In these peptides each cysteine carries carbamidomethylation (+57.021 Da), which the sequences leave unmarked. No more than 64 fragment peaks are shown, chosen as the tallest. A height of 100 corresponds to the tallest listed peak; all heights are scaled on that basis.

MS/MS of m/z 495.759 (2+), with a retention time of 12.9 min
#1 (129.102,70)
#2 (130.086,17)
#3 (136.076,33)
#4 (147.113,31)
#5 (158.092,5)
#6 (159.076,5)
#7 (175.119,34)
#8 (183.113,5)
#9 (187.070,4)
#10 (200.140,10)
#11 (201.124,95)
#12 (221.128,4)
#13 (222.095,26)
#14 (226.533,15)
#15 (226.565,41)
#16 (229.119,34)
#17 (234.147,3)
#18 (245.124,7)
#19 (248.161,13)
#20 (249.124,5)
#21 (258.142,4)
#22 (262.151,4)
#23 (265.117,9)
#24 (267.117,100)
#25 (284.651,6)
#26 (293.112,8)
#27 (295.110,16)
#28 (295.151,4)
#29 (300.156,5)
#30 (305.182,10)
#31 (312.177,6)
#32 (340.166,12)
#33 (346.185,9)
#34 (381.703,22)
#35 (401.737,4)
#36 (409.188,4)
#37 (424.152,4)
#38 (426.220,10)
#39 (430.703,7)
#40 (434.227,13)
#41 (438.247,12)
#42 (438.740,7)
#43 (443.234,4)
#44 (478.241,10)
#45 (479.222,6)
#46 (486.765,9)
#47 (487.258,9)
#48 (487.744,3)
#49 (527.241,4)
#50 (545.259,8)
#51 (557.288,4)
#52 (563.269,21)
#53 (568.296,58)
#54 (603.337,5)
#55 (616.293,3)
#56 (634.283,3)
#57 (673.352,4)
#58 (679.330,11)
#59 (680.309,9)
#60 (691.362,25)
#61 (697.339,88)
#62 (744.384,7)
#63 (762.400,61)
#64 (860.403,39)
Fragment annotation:
a2+: 201.124
y1-H2O+: 129.102
y7+: 762.400
b2+: 229.119
y1+: 147.113
y6+: 691.362
y7++: 381.703
y5+: 563.269
y1-NH3+: 130.086
y2+: 248.161
y4+: 434.227
y8++: 438.247
y3+: 305.182
y6++: 346.185
y5-H2O+: 545.259
y7-H2O+: 744.384
b3+: 300.156
y6-H2O+: 673.352
b5+: 557.288
Matches:
1. DLAKEEGTK - secure, 99%
Modified residues: none | Formula: C41H71N11O17 | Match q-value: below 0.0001 | Source protein: Methyl-accepting chemotaxis protein (Ferpe_0367, H9UAG4) | Position in protein: 219-227 | Taxon: Fervidobacterium pennivorans | Residues the ladder does not order: none

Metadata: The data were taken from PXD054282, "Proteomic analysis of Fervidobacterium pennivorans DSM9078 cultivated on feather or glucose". Sample source (organism): Fervidobacterium pennivorans DSM 9078. Conditions of this sample: strain: DSM 9078; genome: CP003260. Proteins were subjected to digestion with trypsin. Instrument of acquisition: Orbitrap Exploris 480.